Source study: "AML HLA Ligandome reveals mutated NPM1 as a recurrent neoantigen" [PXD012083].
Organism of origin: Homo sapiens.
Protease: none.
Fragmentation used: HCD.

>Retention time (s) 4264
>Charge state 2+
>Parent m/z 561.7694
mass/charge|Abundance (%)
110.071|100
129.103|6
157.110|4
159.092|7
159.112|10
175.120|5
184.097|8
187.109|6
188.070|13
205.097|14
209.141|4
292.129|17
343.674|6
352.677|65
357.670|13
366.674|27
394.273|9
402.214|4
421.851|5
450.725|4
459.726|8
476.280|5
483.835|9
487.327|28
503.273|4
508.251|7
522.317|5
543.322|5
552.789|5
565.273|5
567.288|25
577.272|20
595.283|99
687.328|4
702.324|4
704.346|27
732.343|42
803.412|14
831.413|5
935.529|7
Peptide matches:
1. RTYSSHVSW - high
Modifications: none
Formula: C50H71N15O15
Share of listed intensity explained: 68%
Protein match: Zinc finger SWIM domain-containing protein 8 (ZSWIM8, A7E2V4)
Protein positions: 1302-1310
Identified fragments:
110.07: H immonium
159.09: W immonium
159.11: int VS-CO
187.11: int VS
205.10: y1
292.13: y2
357.67: b6-H2O^2+
366.67: b6^2+
459.73: b8^2+
508.25: b4
567.29: a5
577.27: b5-H2O
595.28: b5
702.32: y6
704.35: a6
732.34: b6
803.41: a7
831.41: b7